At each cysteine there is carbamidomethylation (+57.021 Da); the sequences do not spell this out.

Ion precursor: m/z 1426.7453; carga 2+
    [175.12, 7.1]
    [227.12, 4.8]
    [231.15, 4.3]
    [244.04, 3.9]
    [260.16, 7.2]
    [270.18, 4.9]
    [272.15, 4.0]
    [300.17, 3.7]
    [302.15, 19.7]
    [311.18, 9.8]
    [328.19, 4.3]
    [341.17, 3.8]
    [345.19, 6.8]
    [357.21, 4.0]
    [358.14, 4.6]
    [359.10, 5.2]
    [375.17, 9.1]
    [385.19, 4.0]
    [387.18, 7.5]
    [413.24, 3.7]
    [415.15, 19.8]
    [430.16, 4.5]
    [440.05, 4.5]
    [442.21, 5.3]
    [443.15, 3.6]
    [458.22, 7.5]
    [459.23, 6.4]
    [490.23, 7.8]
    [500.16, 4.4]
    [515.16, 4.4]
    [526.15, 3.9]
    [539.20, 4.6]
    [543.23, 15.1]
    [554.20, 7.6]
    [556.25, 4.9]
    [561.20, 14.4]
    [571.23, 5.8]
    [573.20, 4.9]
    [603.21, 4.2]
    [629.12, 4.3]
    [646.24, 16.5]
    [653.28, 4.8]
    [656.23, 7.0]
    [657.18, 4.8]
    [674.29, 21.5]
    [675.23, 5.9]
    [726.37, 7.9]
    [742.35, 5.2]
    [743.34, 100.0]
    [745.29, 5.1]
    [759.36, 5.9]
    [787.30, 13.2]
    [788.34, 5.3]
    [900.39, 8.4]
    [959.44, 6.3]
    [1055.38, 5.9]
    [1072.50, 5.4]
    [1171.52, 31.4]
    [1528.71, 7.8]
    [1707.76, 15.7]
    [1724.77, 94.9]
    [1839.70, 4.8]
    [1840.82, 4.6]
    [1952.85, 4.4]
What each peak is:
- y1 +R, 175.12
- y3 +GI, 345.19
- y4 +N, 459.23
- y5 +N, 573.20
- y7 +GL, 743.34
- y9 +TD, 959.44
- y10 +I, 1072.50
- y11 +V, 1171.52
- y14 +NQD, 1528.71
- y16 +PV, 1724.77
- y18 +LD, 1952.85
- b2 +MK, 260.16
- b3 +D, 375.17
- b4 +D, 490.23
- b5 +A, 561.20
- b6 +I, 674.29
- b7 +I, 787.30
- b8 +I, 900.39
- y2-H2O, 270.18
- y3-NH3, 328.19
- y4-NH3, 442.21
- y5-NH3, 556.25
- y7-NH3, 726.37
- y16-NH3, 1707.76
- b3-H2O, 357.21
- b3-NH3, 358.14
- b5-H2O, 543.23
- b6-H2O, 656.23
- a6, 646.24
- a7, 759.36
- b6 isotope, 675.23
- b7 isotope, 788.34
Rank 1: MKDDAIIILDPVNQDVITDGLNNGIR
Match confidence: 99%
Monoisotopic mass: 2851.4750 Da
Matched intensity: 71%
Protein's organism: Escherichia coli
Precursor neutral mass: 2851.476 Da

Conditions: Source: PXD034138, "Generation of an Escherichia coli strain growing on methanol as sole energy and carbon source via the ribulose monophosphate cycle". Taxonomy: Escherichia coli. The study compares the proteome of an ancestral methanol-dependent Escherichia coli strain (BW25113 ΔfrmA ΔtpiA expressing mdh, hps and phi) grown on methanol plus pyruvate with that of an evolved synthetic methylotroph grown on methanol alone. Five biological replicate cultures per strain were harvested at mid-exponential phase and analysed by label-free proteomics. The sample: material: cells. The proteins were cleaved with trypsin. The instrument was Orbitrap Fusion Lumos. MS2 resolution: low (0.5 m/z tolerance).